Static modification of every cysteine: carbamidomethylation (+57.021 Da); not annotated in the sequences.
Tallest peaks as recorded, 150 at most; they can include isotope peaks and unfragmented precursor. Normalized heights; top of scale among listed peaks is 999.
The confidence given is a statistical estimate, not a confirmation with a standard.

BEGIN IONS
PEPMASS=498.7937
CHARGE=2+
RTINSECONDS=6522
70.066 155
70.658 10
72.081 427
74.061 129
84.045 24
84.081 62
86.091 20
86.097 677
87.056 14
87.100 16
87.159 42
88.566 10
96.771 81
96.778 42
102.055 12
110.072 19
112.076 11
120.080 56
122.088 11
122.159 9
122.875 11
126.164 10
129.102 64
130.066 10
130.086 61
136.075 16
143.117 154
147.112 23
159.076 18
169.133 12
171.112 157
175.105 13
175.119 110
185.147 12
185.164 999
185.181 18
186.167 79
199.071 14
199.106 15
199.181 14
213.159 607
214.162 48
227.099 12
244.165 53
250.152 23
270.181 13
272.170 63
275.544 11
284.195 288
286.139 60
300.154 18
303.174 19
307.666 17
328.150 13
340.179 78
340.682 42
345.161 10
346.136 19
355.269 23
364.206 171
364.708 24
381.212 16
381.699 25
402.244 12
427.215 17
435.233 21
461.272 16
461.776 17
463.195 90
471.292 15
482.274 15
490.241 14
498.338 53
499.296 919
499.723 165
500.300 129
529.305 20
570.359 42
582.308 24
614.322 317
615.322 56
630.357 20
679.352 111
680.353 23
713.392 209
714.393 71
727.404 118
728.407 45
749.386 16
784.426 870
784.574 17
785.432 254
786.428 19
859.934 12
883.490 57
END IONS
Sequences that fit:
* LVAVDPVGAR (0.99)
Formula: C44H77N13O13
Share of listed intensity explained: 63%
Marked peaks: {"175.119": "y1", "303.174": "y3", "402.244": "y4", "250.152": "y5++", "614.322": "y6", "307.666": "y6++", "713.392": "y7", "784.426": "y8", "883.490": "y9", "213.159": "b2", "284.195": "b3", "482.274": "y5-NH3", "185.164": "a2", "143.117": "int. VA-CO", "171.112": "int. VA", "270.181": "int. VAV", "286.139": "int. AVD", "70.066": "immonium P", "72.081": "immonium V", "86.097": "immonium L/I", "87.100": "immonium L/I isotope", "186.167": "a2 isotope", "214.162": "b2 isotope", "615.322": "y6 isotope", "714.393": "y7 isotope", "785.432": "y8 isotope", "786.428": "y8 2nd isotope"}

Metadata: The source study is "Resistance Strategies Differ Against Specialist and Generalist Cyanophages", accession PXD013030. Sample conditions: organism: Synechococcus; treatment: cyanophage infection. Cleaved with trypsin. Note that the data were acquired on Q Exactive with HCD fragmentation.